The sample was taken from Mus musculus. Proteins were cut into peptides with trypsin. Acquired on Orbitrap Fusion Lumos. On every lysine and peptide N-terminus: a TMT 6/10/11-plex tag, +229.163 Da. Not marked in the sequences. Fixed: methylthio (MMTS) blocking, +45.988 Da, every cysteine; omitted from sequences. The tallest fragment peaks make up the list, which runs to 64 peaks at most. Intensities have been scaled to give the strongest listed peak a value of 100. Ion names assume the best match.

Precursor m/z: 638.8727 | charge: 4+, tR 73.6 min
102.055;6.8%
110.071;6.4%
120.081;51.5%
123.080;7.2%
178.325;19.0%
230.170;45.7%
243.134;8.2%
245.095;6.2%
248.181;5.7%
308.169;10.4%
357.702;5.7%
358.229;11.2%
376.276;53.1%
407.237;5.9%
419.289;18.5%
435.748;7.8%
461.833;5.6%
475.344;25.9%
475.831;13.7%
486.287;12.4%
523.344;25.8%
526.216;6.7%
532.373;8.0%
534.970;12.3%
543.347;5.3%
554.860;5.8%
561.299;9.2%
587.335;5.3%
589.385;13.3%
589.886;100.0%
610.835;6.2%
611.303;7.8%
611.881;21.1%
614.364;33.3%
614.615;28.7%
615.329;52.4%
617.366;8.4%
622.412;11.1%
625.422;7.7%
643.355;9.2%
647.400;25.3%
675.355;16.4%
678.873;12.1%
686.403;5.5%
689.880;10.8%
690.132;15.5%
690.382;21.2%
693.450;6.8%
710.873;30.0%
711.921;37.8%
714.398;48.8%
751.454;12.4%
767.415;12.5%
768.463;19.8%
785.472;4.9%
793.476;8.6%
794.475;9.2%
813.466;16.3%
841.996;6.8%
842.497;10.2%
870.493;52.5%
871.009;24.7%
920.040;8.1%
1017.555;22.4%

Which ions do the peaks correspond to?
102.055 is imm(E) | 120.081 is imm(F) | 230.170 is tag ion | 243.134 is internal LE | 358.229 is b_1 | 376.276 is y_1 | 486.287 is b_2 | 523.344 is y_2 | 543.347 is internal ANK | 554.860 is y_5++ | 587.335 is a_3 | 611.881 is y_6++ | 615.329 is b_3 | 647.400 is y_7++ | 686.403 is a_4 | 711.921 is y_8++ | 714.398 is b_4 | 751.454 is y_4 | 768.463 is y_9++ | 785.472 is a_5 | 813.466 is b_5 | 841.996 is y_10++ | 842.497 is a_6 | 870.493 is b_6 | 920.040 is y_12++ | 1017.555 is b_7

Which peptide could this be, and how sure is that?
QQEVVGFLEANKIDFK
Est. probability: 0.99
Competing matches: n/a

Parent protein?
SH3 domain-binding glutamic acid-rich protein (Sh3bgr, Q9WUZ7), residues 20 to 35.

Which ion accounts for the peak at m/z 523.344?
The ion y_2 accounts for m/z 523.344: the last 2 residues (FK), charge 1+.

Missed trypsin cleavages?
1 missed: after K12.

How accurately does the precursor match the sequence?
Calculated m/z 638.8727 implies an error of -0.1 ppm.